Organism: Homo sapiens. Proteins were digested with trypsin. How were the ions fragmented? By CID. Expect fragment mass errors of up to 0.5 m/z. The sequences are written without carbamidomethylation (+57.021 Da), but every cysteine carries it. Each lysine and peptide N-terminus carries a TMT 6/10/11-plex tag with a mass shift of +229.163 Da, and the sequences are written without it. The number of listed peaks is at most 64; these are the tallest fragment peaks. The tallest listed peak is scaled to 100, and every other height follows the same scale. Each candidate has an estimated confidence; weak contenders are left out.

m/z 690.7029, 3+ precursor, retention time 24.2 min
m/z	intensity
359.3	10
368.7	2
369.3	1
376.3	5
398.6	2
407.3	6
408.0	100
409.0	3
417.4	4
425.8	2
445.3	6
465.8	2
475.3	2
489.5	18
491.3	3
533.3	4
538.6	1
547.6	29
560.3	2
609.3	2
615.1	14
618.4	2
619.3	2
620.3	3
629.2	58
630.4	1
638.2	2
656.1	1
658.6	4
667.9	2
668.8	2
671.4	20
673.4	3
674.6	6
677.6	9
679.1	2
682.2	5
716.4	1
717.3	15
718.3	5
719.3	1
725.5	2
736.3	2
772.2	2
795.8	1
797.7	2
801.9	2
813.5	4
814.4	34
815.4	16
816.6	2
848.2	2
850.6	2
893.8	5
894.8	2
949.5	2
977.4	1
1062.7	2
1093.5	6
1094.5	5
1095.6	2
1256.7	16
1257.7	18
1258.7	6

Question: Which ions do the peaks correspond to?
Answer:
376.3 → y1
491.3 → y2
620.3 → y3
717.3 → y4
814.4 → y5
408.0 → y5(2+)
489.5 → y6(2+)
813.5 → y12(2+)
445.3 → b2
1093.5 → b8
547.6 → b8(2+)
1256.7 → b9
629.2 → b9(2+)
677.6 → b10(2+)
359.3 → y4(2+) or y1-17
1094.5 → b8+i

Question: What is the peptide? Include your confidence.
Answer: SQPPPPPYYPPEDK
Match confidence: 99%

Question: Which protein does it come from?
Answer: WW domain-binding protein 2 (WBP2, Q969T9), residues 245 to 258.